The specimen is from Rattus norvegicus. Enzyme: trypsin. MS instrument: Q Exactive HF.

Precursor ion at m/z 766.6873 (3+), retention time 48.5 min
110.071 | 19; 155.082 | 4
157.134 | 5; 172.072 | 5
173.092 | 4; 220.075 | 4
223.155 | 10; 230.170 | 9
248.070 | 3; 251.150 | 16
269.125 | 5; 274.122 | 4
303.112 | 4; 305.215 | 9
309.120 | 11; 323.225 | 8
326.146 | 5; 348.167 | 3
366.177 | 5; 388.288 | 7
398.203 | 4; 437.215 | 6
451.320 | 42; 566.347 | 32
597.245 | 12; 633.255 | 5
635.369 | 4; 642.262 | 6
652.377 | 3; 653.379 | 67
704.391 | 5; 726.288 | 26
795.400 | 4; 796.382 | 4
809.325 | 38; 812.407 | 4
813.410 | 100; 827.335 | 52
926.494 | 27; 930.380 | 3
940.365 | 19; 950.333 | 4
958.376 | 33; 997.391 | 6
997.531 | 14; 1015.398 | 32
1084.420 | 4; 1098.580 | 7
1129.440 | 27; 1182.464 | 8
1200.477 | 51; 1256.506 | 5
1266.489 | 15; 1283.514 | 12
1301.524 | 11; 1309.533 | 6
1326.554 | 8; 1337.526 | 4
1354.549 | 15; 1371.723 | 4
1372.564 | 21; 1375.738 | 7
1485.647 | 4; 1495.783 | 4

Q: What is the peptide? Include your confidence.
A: HLDAC[Carbamidomethyl]ETMGNATAIC[Carbamidomethyl]SDK[TMTpro]
Probability: 99%

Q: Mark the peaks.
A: y1 +K[TMTpro] at 451.320; y2 +D at 566.347; y3 +S at 653.379; y4 +C[Carbamidomethyl] at 813.410; y5 +I at 926.494; y6 +A at 997.531; y7 +T at 1098.580; b2 +HL at 251.150; b3 +D at 366.177; b4 +A at 437.215; b5 +C[Carbamidomethyl] at 597.245; b6 +E at 726.288; b7 +T at 827.335; b8 +M at 958.376; b9 +G at 1015.398; b10 +N at 1129.440; b11 +A at 1200.477; b12 +T at 1301.524; b13 +A at 1372.564; b14 +I at 1485.647; y3-18 at 635.369; y4-18 at 795.400; y4-17 at 796.382; y4-18^2+ at 398.203; b3-18 at 348.167; b7-18 at 809.325; b8-18 at 940.365; b9-18 at 997.391; b11-18 at 1182.464; b12-18 at 1283.514; b12-18^2+ at 642.262; b13-18 at 1354.549; a2 at 223.155; a8 at 930.380; internal AT-18 at 155.082; internal GN at 172.072; internal AT at 173.092; internal C[Carbamidomethyl]S-28 at 220.075; internal C[Carbamidomethyl]S at 248.070; internal IC[Carbamidomethyl] at 274.122; internal MGN at 303.112; Imm-H at 110.071; cleaved tag at 305.215

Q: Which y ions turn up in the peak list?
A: y1, y2, y3, y4, y5, y6 and y7.

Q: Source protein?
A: Plasma membrane calcium-transporting ATPase 2 (Atp2b2, P11506), residues 483 to 500; number of other genes with the same peptide: 4.

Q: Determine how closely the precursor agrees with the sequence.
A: The theoretical m/z is 766.6876, which gives an error of -0.4 ppm.

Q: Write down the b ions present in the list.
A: b2, b3, b4, b5, b6, b7, b8, b9, b10, b11, b12, b13 and b14.